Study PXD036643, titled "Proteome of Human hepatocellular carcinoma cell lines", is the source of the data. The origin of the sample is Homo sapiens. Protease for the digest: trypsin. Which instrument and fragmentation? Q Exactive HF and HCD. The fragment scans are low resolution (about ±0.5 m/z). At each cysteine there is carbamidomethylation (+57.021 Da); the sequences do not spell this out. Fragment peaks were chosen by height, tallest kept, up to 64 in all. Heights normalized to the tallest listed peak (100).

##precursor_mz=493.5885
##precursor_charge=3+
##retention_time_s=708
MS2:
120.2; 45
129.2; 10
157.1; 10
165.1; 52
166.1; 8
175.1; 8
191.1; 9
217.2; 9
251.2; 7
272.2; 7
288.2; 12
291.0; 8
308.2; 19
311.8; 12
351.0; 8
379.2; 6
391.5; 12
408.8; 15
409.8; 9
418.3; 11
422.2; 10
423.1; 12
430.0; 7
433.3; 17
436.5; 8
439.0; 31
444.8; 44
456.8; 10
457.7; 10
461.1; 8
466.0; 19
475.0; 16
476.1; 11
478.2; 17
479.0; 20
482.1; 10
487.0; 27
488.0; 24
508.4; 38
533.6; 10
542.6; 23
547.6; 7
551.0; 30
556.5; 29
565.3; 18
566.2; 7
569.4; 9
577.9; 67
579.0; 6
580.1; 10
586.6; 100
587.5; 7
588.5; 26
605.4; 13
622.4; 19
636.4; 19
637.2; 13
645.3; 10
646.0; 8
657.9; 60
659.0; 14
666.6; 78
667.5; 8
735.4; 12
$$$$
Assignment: FCAQHGRPPRPR
P(correct): 0.99
Formula: C63H99N25O15S; Monoisotopic mass: 1477.7473 Da; Intensity explained: 35%; Backbone bonds with an ion: 8 of 11; Protein: Ubiquitin-like modifier-activating enzyme 1 (UBA1, P22314); Species: Homo sapiens; Peptide ends: one end was not made by the enzyme; Stretches of unproven order: G6-R7, P8-R10
Ion assignments: 586.6 is y10^2 | 666.6 is y11^2 | 120.2 is Imm-F | 444.8 is y11^3 | 551.0 is y9^2 | 487.0 is y8^2 | 308.2 is b2 | 622.4 is y5 | 605.4 is y5-NH3 | 311.8 is y5^2 | 418.3 is y7^2 | 157.1 is y1-H2O | 175.1 is y1 | 272.2 is y2 | 379.2 is b3